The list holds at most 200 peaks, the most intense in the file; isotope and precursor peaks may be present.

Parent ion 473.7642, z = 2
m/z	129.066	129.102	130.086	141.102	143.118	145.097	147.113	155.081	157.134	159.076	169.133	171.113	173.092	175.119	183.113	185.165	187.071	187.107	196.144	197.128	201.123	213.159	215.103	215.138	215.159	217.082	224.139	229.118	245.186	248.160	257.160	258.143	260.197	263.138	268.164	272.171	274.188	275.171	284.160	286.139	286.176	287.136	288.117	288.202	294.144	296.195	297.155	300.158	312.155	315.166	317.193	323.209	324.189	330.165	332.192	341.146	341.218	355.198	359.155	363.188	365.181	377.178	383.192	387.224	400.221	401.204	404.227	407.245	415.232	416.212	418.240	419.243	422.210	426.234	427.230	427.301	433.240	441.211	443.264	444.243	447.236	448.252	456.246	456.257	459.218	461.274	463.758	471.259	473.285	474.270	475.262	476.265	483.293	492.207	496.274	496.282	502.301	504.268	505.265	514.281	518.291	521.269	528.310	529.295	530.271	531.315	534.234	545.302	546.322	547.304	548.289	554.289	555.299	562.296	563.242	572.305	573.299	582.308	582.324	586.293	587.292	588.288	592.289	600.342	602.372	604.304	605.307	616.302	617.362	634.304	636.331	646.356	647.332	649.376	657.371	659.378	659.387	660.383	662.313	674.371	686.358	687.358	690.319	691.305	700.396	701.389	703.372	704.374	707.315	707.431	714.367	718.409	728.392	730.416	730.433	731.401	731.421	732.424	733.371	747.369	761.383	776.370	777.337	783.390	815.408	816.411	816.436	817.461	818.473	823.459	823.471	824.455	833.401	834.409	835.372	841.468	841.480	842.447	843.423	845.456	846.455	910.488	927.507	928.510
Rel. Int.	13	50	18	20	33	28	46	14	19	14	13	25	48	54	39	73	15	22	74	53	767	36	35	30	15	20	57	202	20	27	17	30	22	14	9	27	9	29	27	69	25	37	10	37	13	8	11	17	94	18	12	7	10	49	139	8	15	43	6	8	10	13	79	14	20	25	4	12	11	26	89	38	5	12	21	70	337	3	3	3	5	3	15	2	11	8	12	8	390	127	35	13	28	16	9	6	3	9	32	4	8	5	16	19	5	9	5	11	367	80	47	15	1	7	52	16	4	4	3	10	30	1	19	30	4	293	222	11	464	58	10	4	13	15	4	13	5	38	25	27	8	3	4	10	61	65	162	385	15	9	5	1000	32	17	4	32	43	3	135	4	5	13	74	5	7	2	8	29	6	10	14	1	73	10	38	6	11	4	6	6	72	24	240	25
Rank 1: DLTAITGQK [99%]
Modifications: none
Intensity explained: 47%
Bond coverage: 7 of 8
Protein: Large ribosomal subunit protein uL5 (rplE, A0A6N2SAU1)
Residues: 57-65
Stretches of unproven order: D1-L2
Peak annotations: 718.409: y7, 201.123: a2, 617.362: y6, 546.322: y5, 433.240: y4, 229.118: b2, 332.192: y3, 312.155: b3-H2O, 383.192: b4-H2O, 700.396: y7-H2O, 197.128: internal-LT-H2O, 129.102: y1-H2O, 330.165: b3, 173.092: internal-TA, 147.113: y1, 287.136: internal-TGQ, 258.143: y2-NH3, 215.138: internal-LT, 275.171: y2, 145.097: internal-TA-CO, 416.212: y4-NH3, 401.204: b4, 286.176: internal-LTA, 400.221: internal-ITGQ, 529.295: y5-NH3, 315.166: y3-NH3, 130.086: y1-NH3, 257.160: y2-H2O, 528.310: y5-H2O, 387.224: internal-TAIT, 155.081: internal-TA-H2O, 159.076: internal-TG, 407.245: y8-H2O^2, 415.232: y4-H2O, 268.164: internal-LTA-H2O, 496.274: b5-H2O, 783.390: b8-NH3, 514.281: b5

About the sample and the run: Species: Schaalia odontolytica. Recorded for this sample: material: cell wall; medium: brain heart infusion (BHI) broth; time: 24 h growth; extract: mutanolysin-released cell wall proteins. enzyme=trypsin. Measured on Orbitrap Fusion.